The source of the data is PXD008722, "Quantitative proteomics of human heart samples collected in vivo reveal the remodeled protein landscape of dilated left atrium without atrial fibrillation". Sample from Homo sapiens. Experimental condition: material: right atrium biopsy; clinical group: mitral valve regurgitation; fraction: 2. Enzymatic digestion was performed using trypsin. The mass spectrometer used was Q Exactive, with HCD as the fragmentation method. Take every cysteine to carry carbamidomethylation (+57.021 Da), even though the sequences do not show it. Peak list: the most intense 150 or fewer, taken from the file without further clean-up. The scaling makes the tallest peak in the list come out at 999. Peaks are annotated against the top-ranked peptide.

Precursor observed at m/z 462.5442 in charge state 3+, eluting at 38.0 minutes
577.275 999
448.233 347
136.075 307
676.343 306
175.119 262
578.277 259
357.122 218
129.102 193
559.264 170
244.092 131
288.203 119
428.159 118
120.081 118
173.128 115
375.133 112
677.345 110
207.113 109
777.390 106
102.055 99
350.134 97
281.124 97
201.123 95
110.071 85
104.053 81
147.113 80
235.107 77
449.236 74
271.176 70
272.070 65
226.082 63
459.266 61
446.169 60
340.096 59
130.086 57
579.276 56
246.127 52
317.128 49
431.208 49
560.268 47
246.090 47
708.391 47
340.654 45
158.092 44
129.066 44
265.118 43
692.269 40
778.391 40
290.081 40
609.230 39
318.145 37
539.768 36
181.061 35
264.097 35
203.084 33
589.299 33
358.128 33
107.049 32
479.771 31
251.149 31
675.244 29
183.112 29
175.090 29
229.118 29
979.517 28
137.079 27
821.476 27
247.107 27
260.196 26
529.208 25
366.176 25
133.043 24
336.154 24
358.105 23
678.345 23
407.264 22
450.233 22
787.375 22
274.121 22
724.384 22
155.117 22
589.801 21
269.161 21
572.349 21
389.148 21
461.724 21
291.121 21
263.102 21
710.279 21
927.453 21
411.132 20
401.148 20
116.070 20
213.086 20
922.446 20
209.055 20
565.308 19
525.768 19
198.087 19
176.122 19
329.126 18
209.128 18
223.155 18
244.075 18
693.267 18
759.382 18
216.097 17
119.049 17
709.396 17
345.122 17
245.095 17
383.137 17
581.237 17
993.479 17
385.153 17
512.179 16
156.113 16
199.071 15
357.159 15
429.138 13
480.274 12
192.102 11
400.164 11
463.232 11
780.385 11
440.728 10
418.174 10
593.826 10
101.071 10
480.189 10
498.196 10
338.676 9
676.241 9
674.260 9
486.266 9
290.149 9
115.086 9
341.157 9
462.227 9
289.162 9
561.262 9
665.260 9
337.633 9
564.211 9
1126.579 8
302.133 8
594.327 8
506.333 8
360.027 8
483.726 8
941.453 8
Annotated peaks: a1 at 102.055; immonium M at 104.053; immonium C(cam) at 133.043; immonium Y at 136.075; immonium Y iso1 at 137.079; y1-NH3 at 158.092; internal-TV-CO at 173.128; internal-MA-CO at 175.090; y1 at 175.119; y1 iso1 at 176.122; internal-TV-H2O at 183.112; internal-TV at 201.123; internal-MA at 203.084; internal-AY-CO at 207.113; a2 at 216.097; b2-H2O at 226.082; internal-VE at 229.118; internal-AY at 235.107; b2 at 244.092; b2 iso1 at 245.095; internal-NM at 246.090; internal-CL-CO at 246.127; internal-YT-H2O at 247.107; internal-YT at 265.118; y2-NH3 at 271.176; internal-EC-H2O at 272.070; internal-CL at 274.121; y2 at 288.203; internal-EC at 290.081; internal-NMA at 317.128; internal-AYT-H2O at 318.145; internal-AYT at 336.154; y5++ at 338.676; b3-H2O at 357.122; b3-NH3 at 358.105; b3-H2O iso1 at 358.128; b3 at 375.133; internal-VEC at 389.148; a4 at 418.174; b4-H2O at 428.159; b4-NH3 at 429.138; y3-NH3 at 431.208; b4 at 446.169; y3 at 448.233; y3 iso1 at 449.236; internal-NMAY at 480.189; y4-H2O at 559.264; y4-H2O iso1 at 560.268; y4 at 577.275; y4 iso1 at 578.277; y4 iso2 at 579.276; a5 at 581.237; b5 at 609.230; y5 at 676.343; y5 iso1 at 677.345; y5 iso2 at 678.345; b6-H2O at 692.269; b6-H2O iso1 at 693.267; b6 at 710.279; y6-H2O at 759.382; y6 at 777.390; y6 iso1 at 778.391; y7-H2O at 922.446; y8-H2O at 993.479
First choice: ENMAYTVECLR
Confidence in the match: 99%
Modified residues: only the fixed ones
Precursor error: -0.5 ppm
Explained intensity: 71%
Cleavages seen: 9 of 10
Source protein: Cytochrome b-c1 complex subunit 2, mitochondrial (UQCRC2, P22695)
Position in protein: 117-127
Organism: Homo sapiens
Precursor neutral mass: 1384.611 Da
Residues whose order the peaks leave open: E1-N2
Probable co-eluting peptide: AKDLHLSDVFLK, 3+, precursor 462.60. Ions: y1 at 147.113; y2 at 260.196; y3 at 407.264; y4 at 506.333; b5 at 565.308; y6 at 708.391; y7 at 821.476; b9 at 979.517; b10 at 1126.579